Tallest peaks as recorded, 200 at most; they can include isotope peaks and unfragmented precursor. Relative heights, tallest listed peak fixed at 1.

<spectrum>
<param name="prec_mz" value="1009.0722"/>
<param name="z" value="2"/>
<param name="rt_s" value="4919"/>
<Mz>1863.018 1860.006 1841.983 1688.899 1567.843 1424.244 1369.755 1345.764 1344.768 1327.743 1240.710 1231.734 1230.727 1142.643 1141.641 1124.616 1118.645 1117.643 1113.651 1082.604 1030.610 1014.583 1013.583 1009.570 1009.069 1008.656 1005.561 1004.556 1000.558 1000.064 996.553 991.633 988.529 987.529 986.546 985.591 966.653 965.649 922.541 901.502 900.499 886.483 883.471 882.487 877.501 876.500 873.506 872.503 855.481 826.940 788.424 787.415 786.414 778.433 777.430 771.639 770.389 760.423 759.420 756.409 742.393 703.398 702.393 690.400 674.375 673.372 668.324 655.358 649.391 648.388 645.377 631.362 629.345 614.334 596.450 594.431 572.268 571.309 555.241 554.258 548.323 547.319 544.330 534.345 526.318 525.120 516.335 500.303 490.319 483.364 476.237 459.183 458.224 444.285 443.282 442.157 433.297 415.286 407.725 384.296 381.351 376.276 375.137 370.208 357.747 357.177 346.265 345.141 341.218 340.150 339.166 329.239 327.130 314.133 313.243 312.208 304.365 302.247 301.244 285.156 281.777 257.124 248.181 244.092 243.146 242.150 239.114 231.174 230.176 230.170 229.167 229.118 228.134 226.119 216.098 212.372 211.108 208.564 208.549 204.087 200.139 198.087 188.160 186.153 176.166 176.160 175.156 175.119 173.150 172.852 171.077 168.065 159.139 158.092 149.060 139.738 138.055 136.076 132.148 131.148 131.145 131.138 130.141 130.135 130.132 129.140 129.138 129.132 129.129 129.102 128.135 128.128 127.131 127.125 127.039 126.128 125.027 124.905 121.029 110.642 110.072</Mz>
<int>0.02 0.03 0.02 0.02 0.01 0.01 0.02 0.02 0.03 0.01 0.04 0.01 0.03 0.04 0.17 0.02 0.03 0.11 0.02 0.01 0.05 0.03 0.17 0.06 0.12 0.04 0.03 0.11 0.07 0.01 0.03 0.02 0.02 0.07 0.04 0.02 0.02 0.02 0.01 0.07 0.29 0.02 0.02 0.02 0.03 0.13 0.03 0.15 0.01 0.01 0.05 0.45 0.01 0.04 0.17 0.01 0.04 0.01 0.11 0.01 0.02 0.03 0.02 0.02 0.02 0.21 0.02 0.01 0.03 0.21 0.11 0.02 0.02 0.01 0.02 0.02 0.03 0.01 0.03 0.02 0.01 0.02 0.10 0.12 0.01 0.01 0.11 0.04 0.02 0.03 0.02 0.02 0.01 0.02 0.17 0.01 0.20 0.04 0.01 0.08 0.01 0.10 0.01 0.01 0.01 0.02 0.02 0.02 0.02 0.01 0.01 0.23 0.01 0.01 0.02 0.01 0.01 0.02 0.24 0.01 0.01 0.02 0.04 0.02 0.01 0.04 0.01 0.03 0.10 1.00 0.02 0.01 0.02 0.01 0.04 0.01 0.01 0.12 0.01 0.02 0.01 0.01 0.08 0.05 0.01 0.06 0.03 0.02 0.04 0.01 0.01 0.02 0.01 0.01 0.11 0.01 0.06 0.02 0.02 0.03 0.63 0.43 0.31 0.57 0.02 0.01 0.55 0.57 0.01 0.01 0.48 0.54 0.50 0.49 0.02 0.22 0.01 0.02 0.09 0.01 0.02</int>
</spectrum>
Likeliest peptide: [+229.1629]-VNTENLLQVENTGK[+229.1629], probability 99%
Chemical formula: C81[13C]8H151N21[15N]2O29; Precursor error: +2.0 ppm; Explained intensity: 84%; Backbone bonds with an ion: 13 of 13; Protein match: Phenazine biosynthesis-like domain-containing protein (PBLD, P30039); Species: Homo sapiens; Observed mass: 2016.130 Da
Labelled peaks:
230.170	tag ion
131.145	reporter ion
129.132	reporter ion
130.135	reporter ion
129.138	reporter ion
128.128	reporter ion
127.131	reporter ion
127.125	reporter ion
128.135	reporter ion
787.415	b5
131.138	reporter ion
130.141	reporter ion
900.499	b6
301.244	a1
329.239	b1
126.128	reporter ion
648.388	y4
673.372	b4
433.297	y2
777.430	y5
1141.641	b8
443.282	b2
1013.583	b7
872.503	a6
876.500	y6
534.345	y3
1009.069	parent(2+)
1117.643	y8
516.335	a3
759.420	y5-H2O
645.377	a4
1004.556	y7
376.276	y1
544.330	b3
1000.558	parent-NH3(2+)
987.529	y7-NH3
901.502	b6 M+1
1009.570	parent(2+) M+1
788.424	b5 M+1
216.098	internal NT
1240.710	b9
1142.643	b8 M+1
986.546	y7-H2O
770.389	b5-NH3
415.286	a2
242.150	internal LQ
778.433	y5 M+1
1230.727	y9
649.391	y4 M+1
231.174	tag ion M+1
873.506	a6 M+1
1118.645	y8 M+1
996.553	b7-NH3
1344.768	y10
877.501	y6 M+1
131.148	reporter ion
1014.583	b7 M+1
1005.561	y7 M+1
1124.616	b8-NH3
1369.755	b10
631.362	y4-NH3
130.132	reporter ion
357.177	internal ENL
345.141	internal NTE
985.591	a7
674.375	b4 M+1
882.487	b6-H2O
228.134	internal NL
132.148	reporter ion M+1
1688.899	y13
883.471	b6-NH3
302.247	a1 M+1
1345.764	y10 M+1
459.183	internal NTEN
444.285	b2 M+1
1113.651	a8
988.529	y7-NH3 M+1
341.218	internal NLL
244.092	internal EN
339.166	internal ENL-H2O
129.129	reporter ion
229.118	internal VE
458.224	internal TENL
1231.734	y9 M+1
198.087	internal NT-H2O
200.139	internal NL-CO
655.358	b4-H2O
526.318	b3-H2O
760.423	y5-H2O M+1
1000.064	parent-H2O(2+)
1327.743	y10-NH3
211.108	internal VE-H2O
327.130	internal NTE-H2O
129.140	reporter ion

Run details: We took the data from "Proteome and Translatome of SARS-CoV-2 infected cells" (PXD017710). The biological material was derived from Homo sapiens. Conditions of this sample: run type: fraction series; material: cells; fraction: 4. Proteins were digested with trypsin. Fragmentation: HCD; instrument: Q Exactive HF.